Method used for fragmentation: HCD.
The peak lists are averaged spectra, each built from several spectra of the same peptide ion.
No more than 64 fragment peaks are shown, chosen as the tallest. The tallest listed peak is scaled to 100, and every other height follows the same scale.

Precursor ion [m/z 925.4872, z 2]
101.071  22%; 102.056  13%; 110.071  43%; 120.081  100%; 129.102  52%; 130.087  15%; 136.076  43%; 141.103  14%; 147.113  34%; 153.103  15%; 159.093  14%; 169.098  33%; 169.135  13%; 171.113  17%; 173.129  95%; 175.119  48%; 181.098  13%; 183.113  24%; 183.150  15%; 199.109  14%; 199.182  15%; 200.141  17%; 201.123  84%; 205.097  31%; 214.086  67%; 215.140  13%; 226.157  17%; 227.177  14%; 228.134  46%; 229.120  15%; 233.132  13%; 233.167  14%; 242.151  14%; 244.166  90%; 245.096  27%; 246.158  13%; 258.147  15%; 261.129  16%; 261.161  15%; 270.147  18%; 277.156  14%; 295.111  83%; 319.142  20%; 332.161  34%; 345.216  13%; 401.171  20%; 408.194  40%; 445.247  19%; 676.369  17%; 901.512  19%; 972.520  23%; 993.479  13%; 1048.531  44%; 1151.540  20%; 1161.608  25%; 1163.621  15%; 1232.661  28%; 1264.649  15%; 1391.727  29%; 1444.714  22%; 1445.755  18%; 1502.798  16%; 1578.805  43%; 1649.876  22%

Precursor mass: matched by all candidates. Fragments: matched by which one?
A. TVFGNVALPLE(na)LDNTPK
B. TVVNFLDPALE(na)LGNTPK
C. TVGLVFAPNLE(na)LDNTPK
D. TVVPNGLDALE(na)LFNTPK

Result: A, TVFGNVALPLE(na)LDNTPK.

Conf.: 99%
Annotation: F immonium at 120.081 | y1-H2O at 129.102 | y1-NH3 at 130.087 | y1 at 147.113 | a2 at 173.129 | b2-H2O at 183.113 | b2 at 201.123 | y2-H2O at 226.157 | y2 at 244.166 | int FGN at 319.142 | y3 at 345.216 | y9 at 1048.531 | y10 at 1161.608 | b11 at 1163.621 | y11 at 1232.661 | b13 at 1391.727 | y13 at 1445.755 | y14 at 1502.798 | y15 at 1649.876